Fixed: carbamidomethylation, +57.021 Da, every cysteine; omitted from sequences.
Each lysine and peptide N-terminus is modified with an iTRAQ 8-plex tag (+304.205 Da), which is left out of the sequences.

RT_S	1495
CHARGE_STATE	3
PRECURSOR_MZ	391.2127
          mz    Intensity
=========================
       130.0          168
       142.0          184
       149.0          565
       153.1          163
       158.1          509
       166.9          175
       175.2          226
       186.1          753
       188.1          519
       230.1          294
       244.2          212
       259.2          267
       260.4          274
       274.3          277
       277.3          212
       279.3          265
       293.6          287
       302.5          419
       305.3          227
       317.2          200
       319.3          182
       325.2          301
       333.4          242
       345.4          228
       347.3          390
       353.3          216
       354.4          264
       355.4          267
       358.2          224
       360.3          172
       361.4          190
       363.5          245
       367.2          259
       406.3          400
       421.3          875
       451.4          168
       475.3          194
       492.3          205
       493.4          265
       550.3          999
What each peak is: y4 (550.3), y3 (421.3), b1 (406.3), y2 (274.3), b2 (493.4), y1 (175.2)
Best hit: TSEEFVR (99%)
Modifications: only the fixed ones | Calculated mass: 1170.6188 Da | Mass error: -2.1 ppm | Matched intensity: 24% | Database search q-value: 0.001 | Observed mass: 1170.616 Da | Residues whose order the peaks leave open: none

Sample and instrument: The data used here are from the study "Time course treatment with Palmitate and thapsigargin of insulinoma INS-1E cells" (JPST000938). In terms of species, the sample is from Rattus rattus. Proteolysis: trypsin. Spectra were acquired by CID fragmentation; the instrument was LTQ Orbitrap Velos. The fragment scans are low resolution (about ±0.5 m/z).